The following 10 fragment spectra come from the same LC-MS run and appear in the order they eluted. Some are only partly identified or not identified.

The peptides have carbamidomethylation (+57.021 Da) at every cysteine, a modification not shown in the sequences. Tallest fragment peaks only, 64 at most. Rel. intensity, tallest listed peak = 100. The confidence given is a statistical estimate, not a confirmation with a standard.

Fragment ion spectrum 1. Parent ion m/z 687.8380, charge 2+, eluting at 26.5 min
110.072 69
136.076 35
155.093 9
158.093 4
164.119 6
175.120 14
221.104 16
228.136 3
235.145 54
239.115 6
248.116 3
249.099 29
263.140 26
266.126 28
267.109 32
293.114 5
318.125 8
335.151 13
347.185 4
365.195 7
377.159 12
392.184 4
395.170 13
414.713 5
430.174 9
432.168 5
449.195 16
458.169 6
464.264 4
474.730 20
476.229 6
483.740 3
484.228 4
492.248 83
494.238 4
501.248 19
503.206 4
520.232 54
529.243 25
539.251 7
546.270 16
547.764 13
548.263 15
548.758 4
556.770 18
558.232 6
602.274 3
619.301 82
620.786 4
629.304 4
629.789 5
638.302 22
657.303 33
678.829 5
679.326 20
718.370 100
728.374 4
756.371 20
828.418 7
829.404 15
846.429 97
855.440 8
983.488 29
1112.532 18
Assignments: 175.120 (y1 +R); 335.151 (y2 +C); 449.195 (y3 +N); 520.232 (y4 +A); 619.301 (y5 +V); 718.370 (y6 +V); 846.429 (y7 +Q); 983.488 (y8 +H); 492.248 (y8++); 1112.532 (y9 +Q[+0.9840]); 556.770 (y9++); 638.302 (y10++ +Y); 263.140 (b2 +VY); 392.184 (b3 +Q[+0.9840]); 529.243 (b4 +H); 657.303 (b5 +Q); 756.371 (b6 +V); 855.440 (b7 +V); 158.093 (y1-NH3); 318.125 (y2-NH3); 432.168 (y3-NH3); 503.206 (y4-NH3); 602.274 (y5-NH3); 829.404 (y7-NH3); 483.740 (y8-NH3++); 629.789 (y10-NH3++); 235.145 (a2); 501.248 (a4); 629.304 (a5); 728.374 (a6); 678.829 (prec-H2O++); 679.326 (prec-NH3++); 228.136 (int QV); 239.115 (int Q[+0.9840]H-CO); 266.126 (int HQ); 267.109 (int Q[+0.9840]H); 293.114 (int YQ[+0.9840]); 365.195 (int HQV); 395.170 (int Q[+0.9840]HQ); 430.174 (int YQ[+0.9840]H); 464.264 (int HQVV); 494.238 (int Q[+0.9840]HQV); 558.232 (int YQ[+0.9840]HQ); 110.072 (H immonium); 136.076 (Y immonium)
Interpretation: VYQ[+0.9840]HQVVANCR
Reliability: confident, 99%
Calculated monoisotopic mass: 1373.6510 Da
Matched intensity: 85%
Measured neutral mass: 1373.661 Da

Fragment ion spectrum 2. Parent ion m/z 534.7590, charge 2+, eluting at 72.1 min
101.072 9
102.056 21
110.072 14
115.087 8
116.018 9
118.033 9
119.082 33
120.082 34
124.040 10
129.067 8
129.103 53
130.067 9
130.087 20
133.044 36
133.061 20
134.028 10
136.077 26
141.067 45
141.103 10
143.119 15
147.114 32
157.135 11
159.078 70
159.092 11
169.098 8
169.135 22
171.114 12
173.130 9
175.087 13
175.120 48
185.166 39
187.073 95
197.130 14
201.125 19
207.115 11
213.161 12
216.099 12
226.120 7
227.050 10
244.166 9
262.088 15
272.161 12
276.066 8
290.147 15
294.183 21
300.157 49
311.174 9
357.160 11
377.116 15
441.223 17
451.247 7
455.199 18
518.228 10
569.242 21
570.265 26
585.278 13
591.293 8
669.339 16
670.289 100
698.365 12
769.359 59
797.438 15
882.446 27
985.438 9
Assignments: 147.114 (y1 +K); 294.183 (y2 +F); 569.242 (y4 +N[+0.9840]C); 670.289 (y5 +T); 769.359 (y6 +V); 882.446 (y7 +L); 187.073 (b2 +GE); 300.157 (b3 +L); 129.103 (y1-H2O); 130.087 (y1-NH3); 159.078 (a2); 272.161 (a3); 377.116 (int TN[+0.9840]C); 102.056 (E immonium); 120.082 (F immonium); 133.044 (C(cam) immonium)
Interpretation: GELVTN[+0.9840]CFK
Reliability: confident, 99%
Calculated monoisotopic mass: 1067.4957 Da
Matched intensity: 48%
Measured neutral mass: 1067.503 Da

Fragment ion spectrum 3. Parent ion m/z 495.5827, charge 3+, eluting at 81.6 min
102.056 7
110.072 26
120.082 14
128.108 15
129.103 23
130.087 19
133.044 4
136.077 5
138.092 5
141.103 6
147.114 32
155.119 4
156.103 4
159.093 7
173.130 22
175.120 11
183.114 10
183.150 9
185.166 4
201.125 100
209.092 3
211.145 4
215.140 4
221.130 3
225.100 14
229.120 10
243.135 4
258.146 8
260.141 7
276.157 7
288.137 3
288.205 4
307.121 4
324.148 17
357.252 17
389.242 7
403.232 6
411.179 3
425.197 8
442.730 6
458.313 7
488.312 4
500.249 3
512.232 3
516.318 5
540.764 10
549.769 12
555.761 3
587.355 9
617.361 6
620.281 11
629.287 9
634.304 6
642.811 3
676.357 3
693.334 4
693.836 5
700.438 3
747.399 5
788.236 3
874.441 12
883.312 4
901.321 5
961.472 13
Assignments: 147.114 (y1 +K); 276.157 (y2 +Q[+0.9840]); 389.242 (y3 +L); 488.312 (y4 +V); 617.361 (y5 +E); 874.441 (y7 +PC); 961.472 (y8 +S); 549.769 (y9++ +H); 642.811 (y10++ +W); 693.334 (y11++ +T); 201.125 (b2 +VT); 129.103 (y1-H2O); 130.087 (y1-NH3); 258.146 (y2-H2O); 540.764 (y9-H2O++); 183.114 (b2-H2O); 173.130 (a2); 215.140 (int LQ[+0.9840]-CO); 225.100 (int HS); 229.120 (int EV); 243.135 (int LQ[+0.9840]); 260.141 (int TW-CO); 288.137 (int TW); 324.148 (int WH); 411.179 (int WHS); 425.197 (int TWH); 512.232 (int TWHS); 102.056 (E immonium); 110.072 (H immonium); 133.044 (C(cam) immonium); 159.093 (W immonium); 693.836 (y11++ isotope)
Interpretation: VTWHSPCEVLQ[+0.9840]K
Reliability: confident, 99%
Calculated monoisotopic mass: 1483.7130 Da
Matched intensity: 67%
Measured neutral mass: 1483.726 Da

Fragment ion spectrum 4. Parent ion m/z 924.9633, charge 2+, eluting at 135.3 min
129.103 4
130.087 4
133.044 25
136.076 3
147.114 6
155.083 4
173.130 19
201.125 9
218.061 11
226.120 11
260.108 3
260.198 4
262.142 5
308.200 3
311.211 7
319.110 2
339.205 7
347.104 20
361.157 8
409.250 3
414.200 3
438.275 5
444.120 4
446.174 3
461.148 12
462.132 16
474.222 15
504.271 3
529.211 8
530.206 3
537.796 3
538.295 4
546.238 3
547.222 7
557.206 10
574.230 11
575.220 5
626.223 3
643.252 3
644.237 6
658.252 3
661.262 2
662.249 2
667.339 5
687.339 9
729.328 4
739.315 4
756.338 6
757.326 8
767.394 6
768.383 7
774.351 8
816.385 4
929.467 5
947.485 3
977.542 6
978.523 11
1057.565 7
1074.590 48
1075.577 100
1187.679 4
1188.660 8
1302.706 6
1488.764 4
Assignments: 147.114 (y1 +K); 260.198 (y2 +L); 504.271 (y4 +DQ[+0.9840]); 667.339 (y5 +Y); 768.383 (y6 +T); 978.523 (y8 +PL); 1075.577 (y9 +P); 538.295 (y9++); 1188.660 (y10 +L); 1302.706 (y11 +N); 1488.764 (y13 +GE); 201.125 (b2 +TV); 361.157 (b3 +C); 547.222 (b5 +GE); 661.262 (b6 +N); 774.351 (b7 +L); 129.103 (y1-H2O); 130.087 (y1-NH3); 1057.565 (y9-H2O); 816.385 (y14-NH3++); 529.211 (b5-H2O); 643.252 (b6-H2O); 644.237 (b6-NH3); 756.338 (b7-H2O); 757.326 (b7-NH3); 173.130 (a2); 218.061 (int CG); 260.108 (int VC); 308.200 (int LPP); 347.104 (int CGE); 409.250 (int PPLT); 414.200 (int GENL); 446.174 (int VCGE); 461.148 (int CGEN); 687.339 (int PPLTYD); 133.044 (C(cam) immonium); 136.076 (Y immonium)
Interpretation: TVCGENLPPLTYDQ[+0.9840]LK
Reliability: confident, 99%
Calculated monoisotopic mass: 1847.8975 Da
Matched intensity: 64%
Measured neutral mass: 1847.912 Da

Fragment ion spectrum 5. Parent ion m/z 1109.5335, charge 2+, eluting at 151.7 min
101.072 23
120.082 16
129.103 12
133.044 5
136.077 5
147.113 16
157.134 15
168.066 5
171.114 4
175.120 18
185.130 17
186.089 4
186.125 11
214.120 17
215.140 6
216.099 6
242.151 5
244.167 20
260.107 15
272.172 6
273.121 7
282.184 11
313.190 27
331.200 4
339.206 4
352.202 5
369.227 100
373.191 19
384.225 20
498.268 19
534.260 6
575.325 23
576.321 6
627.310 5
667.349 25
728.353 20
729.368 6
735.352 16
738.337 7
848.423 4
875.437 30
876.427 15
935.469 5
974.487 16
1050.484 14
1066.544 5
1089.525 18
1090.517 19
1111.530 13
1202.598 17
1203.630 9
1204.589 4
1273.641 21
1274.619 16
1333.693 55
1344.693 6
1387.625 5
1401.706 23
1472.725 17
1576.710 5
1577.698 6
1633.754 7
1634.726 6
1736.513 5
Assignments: 175.120 (y1 +R); 272.172 (y2 +P); 369.227 (y3 +P); 498.268 (y4 +E); 627.310 (y5 +E); 728.353 (y6 +T); 875.437 (y7 +F); 974.487 (y8 +V); 1089.525 (y9 +D); 1202.598 (y10 +L); 1273.641 (y11 +A); 1344.693 (y12 +A); 1401.706 (y13 +G); 1472.725 (y14 +A); 185.130 (b2 +AL); 313.190 (b3 +Q); 352.202 (y3-NH3); 1111.530 (b12-H2O); 157.134 (a2); 216.099 (int QS); 242.151 (int LQ); 273.121 (int QSG); 101.072 (Q immonium); 120.082 (F immonium); 133.044 (C(cam) immonium)
Interpretation: ALQSGQ[+0.9840]CAGAALDVFTEEPPR
Reliability: fairly confident, 90%
Alternatives: ALQ[+0.9840]SGQCAGAALDVFTEEPPR - doubtful, 5%
Calculated monoisotopic mass: 2217.0372 Da
Matched intensity: 51%
Measured neutral mass: 2217.052 Da

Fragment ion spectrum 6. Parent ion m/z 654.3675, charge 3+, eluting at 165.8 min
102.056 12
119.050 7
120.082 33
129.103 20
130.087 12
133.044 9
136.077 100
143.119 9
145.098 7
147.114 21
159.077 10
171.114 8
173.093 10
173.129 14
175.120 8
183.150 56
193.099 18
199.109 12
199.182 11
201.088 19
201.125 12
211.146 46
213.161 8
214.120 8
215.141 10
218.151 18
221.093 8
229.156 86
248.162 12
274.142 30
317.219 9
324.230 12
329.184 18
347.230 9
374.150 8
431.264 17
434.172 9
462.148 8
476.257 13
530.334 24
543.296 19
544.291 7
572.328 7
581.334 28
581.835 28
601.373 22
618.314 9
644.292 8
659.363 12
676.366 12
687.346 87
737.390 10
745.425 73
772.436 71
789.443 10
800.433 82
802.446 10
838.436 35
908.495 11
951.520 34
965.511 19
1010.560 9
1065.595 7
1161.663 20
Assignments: 147.114 (y1 +K); 248.162 (y2 +T); 347.230 (y3 +V); 737.390 (y6 +N[+0.9840]FQ); 838.436 (y7 +T); 951.520 (y8 +L); 1161.663 (y10 +PL); 581.334 (y10++); 543.296 (b5); 687.346 (b7 +SG); 800.433 (b8 +I); 1010.560 (b10 +PL); 129.103 (y1-H2O); 130.087 (y1-NH3); 572.328 (y10-H2O++); 772.436 (a8); 324.230 (int IPL); 329.184 (int QVT); 476.257 (int FQVT); 120.082 (F immonium); 581.835 (y10++ isotope)
Interpretation: RTAVDSGIPLLTN[+0.9840]FQVTK
Reliability: tentative, 50%
Alternatives: RTAVDSGIPLLTNFQ[+0.9840]VTK - tentative, 50%
Measured neutral mass: 1960.081 Da

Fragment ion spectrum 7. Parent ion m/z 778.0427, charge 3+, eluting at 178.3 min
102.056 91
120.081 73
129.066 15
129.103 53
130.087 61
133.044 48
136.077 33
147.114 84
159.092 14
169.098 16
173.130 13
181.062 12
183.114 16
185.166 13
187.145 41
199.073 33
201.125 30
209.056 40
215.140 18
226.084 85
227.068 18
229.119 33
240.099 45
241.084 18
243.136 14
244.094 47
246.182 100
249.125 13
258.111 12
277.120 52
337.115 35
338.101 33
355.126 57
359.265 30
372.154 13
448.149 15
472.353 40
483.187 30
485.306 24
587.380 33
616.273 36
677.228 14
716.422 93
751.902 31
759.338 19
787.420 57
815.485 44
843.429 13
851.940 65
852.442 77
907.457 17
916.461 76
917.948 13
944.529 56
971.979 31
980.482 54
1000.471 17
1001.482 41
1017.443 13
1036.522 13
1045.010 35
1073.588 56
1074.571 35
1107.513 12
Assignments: 147.114 (y1 +K); 246.182 (y2 +V); 359.265 (y3 +I); 472.353 (y4 +L); 587.380 (y5 +D); 716.422 (y6 +E); 815.485 (y7 +V); 944.529 (y8 +E); 1073.588 (y9 +E); 751.902 (y12++ +RCL); 787.420 (y13++ +A); 851.940 (y14++ +E); 916.461 (y15++ +E); 980.482 (y16++ +Q); 1045.010 (y17++ +Q[+0.9840]); 244.094 (b2 +EN); 129.103 (y1-H2O); 130.087 (y1-NH3); 843.429 (y14-NH3++); 907.457 (y15-H2O++); 971.979 (y16-NH3++); 226.084 (b2-H2O); 227.068 (b2-NH3); 355.126 (b3-H2O); 483.187 (b4-H2O); 102.056 (a1); 201.125 (int EV-CO); 215.140 (int LE-CO); 229.119 (int EV); 243.136 (int LE); 258.111 (int Q[+0.9840]Q); 372.154 (int NQ[+0.9840]Q); 133.044 (C(cam) immonium); 852.442 (y14++ isotope)
Interpretation: ENQ[+0.9840]QEEARCLEEVEDLIVK
Reliability: fairly confident, 85%
Alternatives: ENQQ[+0.9840]EEARCLEEVEDLIVK - doubtful, 15%
Calculated monoisotopic mass: 2331.0900 Da
Matched intensity: 68%
Measured neutral mass: 2331.106 Da

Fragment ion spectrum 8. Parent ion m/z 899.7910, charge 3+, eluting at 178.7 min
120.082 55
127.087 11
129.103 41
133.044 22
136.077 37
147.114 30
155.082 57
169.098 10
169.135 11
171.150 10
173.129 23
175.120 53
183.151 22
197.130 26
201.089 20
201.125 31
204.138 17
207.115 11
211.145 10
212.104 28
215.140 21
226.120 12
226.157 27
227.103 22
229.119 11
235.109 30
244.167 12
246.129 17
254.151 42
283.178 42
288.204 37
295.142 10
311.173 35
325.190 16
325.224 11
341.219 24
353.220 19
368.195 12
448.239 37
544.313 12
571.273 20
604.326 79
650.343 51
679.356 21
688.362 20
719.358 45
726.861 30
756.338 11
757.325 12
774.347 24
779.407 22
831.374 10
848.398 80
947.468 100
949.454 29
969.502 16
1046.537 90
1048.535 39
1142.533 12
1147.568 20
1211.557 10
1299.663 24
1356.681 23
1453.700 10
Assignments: 175.120 (y1 +R); 288.204 (y2 +I); 448.239 (y3 +C); 604.326 (y5 +GV); 719.358 (y6 +D); 848.398 (y7 +E); 947.468 (y8 +V); 1046.537 (y9 +V); 1299.663 (y12 +PGV); 650.343 (y12++); 1356.681 (y13 +G); 774.347 (b7); 831.374 (b8 +G); 756.338 (b7-H2O); 757.325 (b7-NH3); 1211.557 (b12-NH3); 212.104 (int GPG); 254.151 (int PGV); 311.173 (int PNV); 325.190 (int LGPG); 353.220 (int PGVV); 368.195 (int GPNV); 133.044 (C(cam) immonium)
Interpretation: IGQN[+0.9840]CSIGPNVSLGPGVVVEDGVCIR
Reliability: tentative, 50%
Alternatives: IGQ[+0.9840]NCSIGPNVSLGPGVVVEDGVCIR - tentative, 40%
Measured neutral mass: 2696.351 Da

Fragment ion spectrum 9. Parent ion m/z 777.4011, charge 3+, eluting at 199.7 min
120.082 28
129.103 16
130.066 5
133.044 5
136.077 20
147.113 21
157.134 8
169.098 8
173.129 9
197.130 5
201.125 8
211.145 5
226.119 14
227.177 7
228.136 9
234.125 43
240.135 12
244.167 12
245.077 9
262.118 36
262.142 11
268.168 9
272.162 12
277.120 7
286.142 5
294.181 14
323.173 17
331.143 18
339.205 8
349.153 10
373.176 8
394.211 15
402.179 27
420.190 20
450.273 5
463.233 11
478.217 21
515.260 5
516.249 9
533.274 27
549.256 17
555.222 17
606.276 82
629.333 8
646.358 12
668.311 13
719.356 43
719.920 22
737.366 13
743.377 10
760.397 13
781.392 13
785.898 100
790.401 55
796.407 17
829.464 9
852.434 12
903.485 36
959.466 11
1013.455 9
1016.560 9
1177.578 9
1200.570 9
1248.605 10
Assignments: 147.113 (y1 +K); 262.142 (y2 +D); 478.217 (y4 +SE); 549.256 (y5 +A); 606.276 (y6 +G); 719.356 (y7 +I); 790.401 (y8 +A); 903.485 (y9 +L); 1016.560 (y10 +I); 737.366 (y14++); 785.898 (y15++ +P); 262.118 (b2 +NF); 349.153 (b3 +S); 420.190 (b4 +A); 533.274 (b5 +I); 646.358 (b6 +I); 760.397 (b7 +N); 129.103 (y1-H2O); 373.176 (y3-H2O); 331.143 (b3-H2O); 402.179 (b4-H2O); 515.260 (b5-H2O); 516.249 (b5-NH3); 629.333 (b6-NH3); 743.377 (b7-NH3); 234.125 (a2); 227.177 (int II); 228.136 (int IN); 245.077 (int ED); 272.162 (int SAI); 555.222 (int PPQ[+0.9840]AC); 668.311 (int PPQ[+0.9840]ACI); 120.082 (F immonium); 133.044 (C(cam) immonium)
Interpretation: NFSAIINPPQ[+0.9840]ACILAIGASEDK
Reliability: confident, 99%
Calculated monoisotopic mass: 2329.1624 Da
Matched intensity: 71%
Measured neutral mass: 2329.181 Da

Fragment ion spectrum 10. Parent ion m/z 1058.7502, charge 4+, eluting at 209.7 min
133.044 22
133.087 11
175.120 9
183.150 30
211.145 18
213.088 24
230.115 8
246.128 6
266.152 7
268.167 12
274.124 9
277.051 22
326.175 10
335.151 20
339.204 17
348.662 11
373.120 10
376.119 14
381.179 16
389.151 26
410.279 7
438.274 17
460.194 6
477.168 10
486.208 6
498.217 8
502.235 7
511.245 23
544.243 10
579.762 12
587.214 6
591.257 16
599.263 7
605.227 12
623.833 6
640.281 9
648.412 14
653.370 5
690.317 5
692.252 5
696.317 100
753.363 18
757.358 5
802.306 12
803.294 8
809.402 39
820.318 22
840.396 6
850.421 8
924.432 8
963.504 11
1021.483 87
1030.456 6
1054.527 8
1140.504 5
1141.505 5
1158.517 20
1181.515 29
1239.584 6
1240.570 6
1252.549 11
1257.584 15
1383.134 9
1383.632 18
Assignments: 175.120 (y1 +R); 335.151 (y2 +C); 498.217 (y3 +Y); 599.263 (y4 +T); 696.317 (y5 +P); 348.662 (y5++); 809.402 (y6 +L); 924.432 (y7 +D); 1021.483 (y8 +P); 511.245 (y8++); 1181.515 (y9 +C); 591.257 (y9++); 1252.549 (y10 +A); 1383.134 (y24++); 605.227 (b5); 820.318 (b7 +SQ); 1030.456 (b9 +PL); 1158.517 (b11 +GA); 1257.584 (b12 +V); 502.235 (y8-H2O++); 587.214 (b5-H2O); 802.306 (b7-H2O); 803.294 (b7-NH3); 1140.504 (b11-H2O); 1239.584 (b12-H2O); 133.044 (a1); 183.150 (int PL-CO); 211.145 (int PL); 213.088 (int PD); 246.128 (int LC-CO); 266.152 (int PPA); 268.167 (int PLG); 274.124 (int LC); 326.175 (int PDL); 339.204 (int QPL); 373.120 (int CPD); 381.179 (int PPAD); 389.151 (int CLD); 438.274 (int PLGAV); 486.208 (int CPDL); 640.281 (int PPADCV); 1141.505 (b11-H2O isotope); 1383.632 (y24++ isotope)
Interpretation: CDVTQ[+0.9840]SQPLGAVPLPPADCVLSTLCLDAACPDLPTYCR
Reliability: fairly confident, 90%
Calculated monoisotopic mass: 4230.9404 Da
Matched intensity: 80%
Measured neutral mass: 4230.972 Da

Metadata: This one is from Homo sapiens. Experimental condition: method: Q Exactive, LC-MS/MS. The digest was prepared with trypsin. Tandem mass spectra were obtained by HCD.